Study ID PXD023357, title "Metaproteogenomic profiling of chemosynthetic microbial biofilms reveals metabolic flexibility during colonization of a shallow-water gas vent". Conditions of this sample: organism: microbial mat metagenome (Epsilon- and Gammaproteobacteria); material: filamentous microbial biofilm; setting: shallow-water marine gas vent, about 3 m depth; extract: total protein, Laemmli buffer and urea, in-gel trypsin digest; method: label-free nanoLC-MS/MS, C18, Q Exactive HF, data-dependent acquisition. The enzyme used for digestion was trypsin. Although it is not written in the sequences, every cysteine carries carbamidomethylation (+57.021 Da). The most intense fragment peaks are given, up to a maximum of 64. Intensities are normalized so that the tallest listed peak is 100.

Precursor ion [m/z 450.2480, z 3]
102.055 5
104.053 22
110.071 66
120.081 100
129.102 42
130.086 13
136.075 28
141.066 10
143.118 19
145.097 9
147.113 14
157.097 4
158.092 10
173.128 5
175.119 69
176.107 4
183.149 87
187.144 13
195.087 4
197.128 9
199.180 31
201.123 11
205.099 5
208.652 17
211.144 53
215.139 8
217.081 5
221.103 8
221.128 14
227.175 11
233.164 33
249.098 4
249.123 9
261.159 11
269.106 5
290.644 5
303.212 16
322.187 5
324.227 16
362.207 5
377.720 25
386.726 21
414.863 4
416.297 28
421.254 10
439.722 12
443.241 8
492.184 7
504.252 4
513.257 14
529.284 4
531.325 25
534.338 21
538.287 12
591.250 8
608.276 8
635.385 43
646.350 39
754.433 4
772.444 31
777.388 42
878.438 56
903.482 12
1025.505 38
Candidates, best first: {"PLIFTMDDLKR": "99%"}
Calculated monoisotopic mass: 1347.7221 Da; Share of listed intensity explained: 59%; Precursor neutral mass: 1347.722 Da
Explained peaks:
102.055 5 ?
104.053 22 imm. M
110.071 66 ?
120.081 100 imm. F
129.102 42 ?
130.086 13 ?
136.075 28 ?
141.066 10 ?
143.118 19 ?
145.097 9 ?
147.113 14 ?
157.097 4 ?
158.092 10 y1-NH3
173.128 5 ?
175.119 69 y1
176.107 4 ?
183.149 87 a2
187.144 13 ?
195.087 4 ?
197.128 9 ?
199.180 31 int. LI-CO
201.123 11 ?
205.099 5 ?
208.652 17 y3^2
211.144 53 b2
215.139 8 ?
217.081 5 ?
221.103 8 ?
221.128 14 int. FT-CO
227.175 11 int. LI
233.164 33 int. IF-CO
249.098 4 ?
249.123 9 int. FT
261.159 11 int. IF
269.106 5 ?
290.644 5 ?
303.212 16 y2
322.187 5 ?
324.227 16 b3
362.207 5 int. IFT
377.720 25 ?
386.726 21 ?
414.863 4 ?
416.297 28 y3
421.254 10 ?
439.722 12 y7^2
443.241 8 ?
492.184 7 ?
504.252 4 y8-H2O^2
513.257 14 y8^2
529.284 4 ?
531.325 25 y4
534.338 21 ?
538.287 12 ?
591.250 8 ?
608.276 8 ?
635.385 43 ?
646.350 39 y5
754.433 4 ?
772.444 31 ?
777.388 42 y6
878.438 56 y7
903.482 12 ?
1025.505 38 y8